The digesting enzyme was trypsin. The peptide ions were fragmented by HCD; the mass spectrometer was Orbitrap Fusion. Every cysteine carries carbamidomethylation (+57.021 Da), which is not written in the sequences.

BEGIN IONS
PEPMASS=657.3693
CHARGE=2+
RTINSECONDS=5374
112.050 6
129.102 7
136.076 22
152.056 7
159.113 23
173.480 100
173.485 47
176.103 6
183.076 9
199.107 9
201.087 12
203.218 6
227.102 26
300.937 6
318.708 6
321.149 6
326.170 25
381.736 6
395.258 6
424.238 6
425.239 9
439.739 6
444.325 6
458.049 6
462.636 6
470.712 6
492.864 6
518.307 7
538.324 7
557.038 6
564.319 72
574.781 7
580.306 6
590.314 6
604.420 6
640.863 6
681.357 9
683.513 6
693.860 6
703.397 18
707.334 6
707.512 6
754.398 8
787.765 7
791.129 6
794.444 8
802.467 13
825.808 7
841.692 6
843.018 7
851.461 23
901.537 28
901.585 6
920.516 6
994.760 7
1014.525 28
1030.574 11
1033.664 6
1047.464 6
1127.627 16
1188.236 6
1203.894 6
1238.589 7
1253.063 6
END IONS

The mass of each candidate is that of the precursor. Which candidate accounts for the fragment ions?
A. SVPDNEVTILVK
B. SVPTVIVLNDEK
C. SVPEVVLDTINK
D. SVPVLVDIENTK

C, SVPEVVLDTINK. b and y ions matched to peaks: 3 for A, 3 for B, 7 for C and 3 for D.

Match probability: 99%
Assigned peaks:
ion	m/z
y1-H2O	129.102
a2	159.113
int(VPE)	326.170
int(VPEV)	425.239
int(PEVVL)	538.324
y10++	564.319
y5	590.314
y6	703.397
y7	802.467
y8	901.537
y9	1030.574
y10	1127.627
Looks chimeric with: EAVYGLTELYR, charge 2, m/z 657.34; its peaks: b2 201.087, y4 580.306, y5 681.357, y6 794.444, y7 851.461, y8 1014.525